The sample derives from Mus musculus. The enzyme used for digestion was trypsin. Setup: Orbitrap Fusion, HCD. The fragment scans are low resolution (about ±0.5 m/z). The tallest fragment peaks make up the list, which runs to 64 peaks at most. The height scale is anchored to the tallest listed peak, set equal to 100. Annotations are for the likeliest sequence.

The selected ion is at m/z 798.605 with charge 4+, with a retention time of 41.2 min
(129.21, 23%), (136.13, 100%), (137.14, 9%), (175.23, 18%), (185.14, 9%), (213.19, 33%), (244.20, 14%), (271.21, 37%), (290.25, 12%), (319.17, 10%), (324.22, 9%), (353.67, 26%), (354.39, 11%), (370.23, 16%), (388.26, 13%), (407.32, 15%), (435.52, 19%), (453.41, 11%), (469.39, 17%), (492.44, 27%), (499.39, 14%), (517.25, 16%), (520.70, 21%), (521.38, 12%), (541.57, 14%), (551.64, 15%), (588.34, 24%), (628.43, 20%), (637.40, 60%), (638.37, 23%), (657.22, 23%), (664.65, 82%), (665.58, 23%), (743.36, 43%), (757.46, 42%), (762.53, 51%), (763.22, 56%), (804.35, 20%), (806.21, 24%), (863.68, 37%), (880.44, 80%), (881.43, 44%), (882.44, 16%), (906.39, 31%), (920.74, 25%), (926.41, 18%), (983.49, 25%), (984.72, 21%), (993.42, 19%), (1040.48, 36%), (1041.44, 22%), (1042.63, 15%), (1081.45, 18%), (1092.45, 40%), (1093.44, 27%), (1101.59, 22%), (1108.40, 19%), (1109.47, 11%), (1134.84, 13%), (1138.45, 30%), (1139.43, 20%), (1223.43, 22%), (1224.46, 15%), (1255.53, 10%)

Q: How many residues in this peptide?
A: Its length is 28 residues.

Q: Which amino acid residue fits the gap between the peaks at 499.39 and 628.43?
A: The spacing comes out at 129.04. That corresponds to glutamate (E), residue mass 129.04.

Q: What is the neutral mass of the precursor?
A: The value is 3190.391 Da, the product of (m/z − 1.00728) and 4.

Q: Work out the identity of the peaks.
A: 271.21: y2, 370.23: y3, 499.39: y4, 628.43: y5, 743.36: y6, 906.39: y7, 993.42: y8, 1108.40: y9, 1223.43: y10, 469.39: b4, 1101.59: b10, 551.64: b10++, 664.65: b12++, 762.53: b14++, 806.21: b15++, 863.68: b16++, 920.74: b17++, 657.22: b18+++, 136.13: Imm-Y, 1109.47: y9 isotope, 1224.46: y10 isotope

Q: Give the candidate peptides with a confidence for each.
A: KVQIPVSHPDPEPVSDNEDDSYDEEVHD [99%]